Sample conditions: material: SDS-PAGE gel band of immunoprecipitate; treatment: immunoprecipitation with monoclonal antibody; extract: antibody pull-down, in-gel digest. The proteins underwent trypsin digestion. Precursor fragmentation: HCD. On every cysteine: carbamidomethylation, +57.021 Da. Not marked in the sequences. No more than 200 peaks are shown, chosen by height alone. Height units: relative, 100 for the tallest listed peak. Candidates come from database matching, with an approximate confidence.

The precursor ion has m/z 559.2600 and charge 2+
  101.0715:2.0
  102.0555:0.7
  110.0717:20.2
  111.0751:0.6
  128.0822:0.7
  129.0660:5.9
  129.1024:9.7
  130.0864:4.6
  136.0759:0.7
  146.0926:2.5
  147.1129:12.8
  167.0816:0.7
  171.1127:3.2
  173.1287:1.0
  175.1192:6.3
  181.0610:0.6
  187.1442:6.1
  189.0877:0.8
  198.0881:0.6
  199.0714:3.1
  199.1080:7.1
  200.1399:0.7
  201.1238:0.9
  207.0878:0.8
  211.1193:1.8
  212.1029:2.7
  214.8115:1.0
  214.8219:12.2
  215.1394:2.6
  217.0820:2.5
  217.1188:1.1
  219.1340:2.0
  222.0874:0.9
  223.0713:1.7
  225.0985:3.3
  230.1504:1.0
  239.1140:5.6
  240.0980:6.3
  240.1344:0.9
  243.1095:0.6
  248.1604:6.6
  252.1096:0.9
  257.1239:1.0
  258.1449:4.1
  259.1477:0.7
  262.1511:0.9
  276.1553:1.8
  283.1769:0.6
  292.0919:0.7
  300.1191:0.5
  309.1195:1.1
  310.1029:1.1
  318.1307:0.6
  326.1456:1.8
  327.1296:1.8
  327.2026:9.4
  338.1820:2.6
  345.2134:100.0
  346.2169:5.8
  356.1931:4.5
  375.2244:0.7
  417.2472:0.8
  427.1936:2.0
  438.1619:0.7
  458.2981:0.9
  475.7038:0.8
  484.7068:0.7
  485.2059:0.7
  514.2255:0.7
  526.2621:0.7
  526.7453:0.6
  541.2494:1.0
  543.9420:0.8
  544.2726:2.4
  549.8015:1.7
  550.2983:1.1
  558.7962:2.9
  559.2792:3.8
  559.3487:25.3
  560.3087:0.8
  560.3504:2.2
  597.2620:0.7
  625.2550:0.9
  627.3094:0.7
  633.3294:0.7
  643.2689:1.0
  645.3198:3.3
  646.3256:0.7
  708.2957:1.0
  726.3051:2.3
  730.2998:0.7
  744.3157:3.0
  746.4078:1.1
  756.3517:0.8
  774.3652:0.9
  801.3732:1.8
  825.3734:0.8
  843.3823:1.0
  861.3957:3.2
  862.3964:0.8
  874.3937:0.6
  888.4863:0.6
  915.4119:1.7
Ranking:
  QQSETSTHSI 0.99
Mods: none | Elemental formula: C44H72N14O20 | Error: +0.6 ppm | Matched intensity: 20% | Bonds covered: 6 of 9 | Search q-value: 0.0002 | Species: Homo sapiens | Observed mass: 1116.505 Da | Residues whose order the peaks leave open: S6-T7, S9-I10
Fragment matches: 101.0715 = a1 | 102.0555 = imm(E) | 110.0717 = imm(H) | 111.0751 = imm(H) isotope | 201.1238 = y2-H2O | 219.1340 = y2 | 239.1140 = b2-H2O | 240.0980 = b2-NH3 | 257.1239 = b2 | 300.1191 = int(SET-H2O) | 318.1307 = int(SET) | 326.1456 = b3-H2O | 327.1296 = b3-NH3 | 338.1820 = y3-H2O | 356.1931 = y3 | 427.1936 = int(TSTH) | 484.7068 = b9-H2O^2+ | 485.2059 = b9-H2O^2+ isotope | 526.2621 = y5-H2O | 544.2726 = y5 | 627.3094 = y6-H2O | 643.2689 = b6-H2O | 645.3198 = y6 | 646.3256 = y6 isotope | 744.3157 = b7-H2O | 756.3517 = y7-H2O | 774.3652 = y7 | 843.3823 = y8-H2O | 861.3957 = y8 | 862.3964 = y8 isotope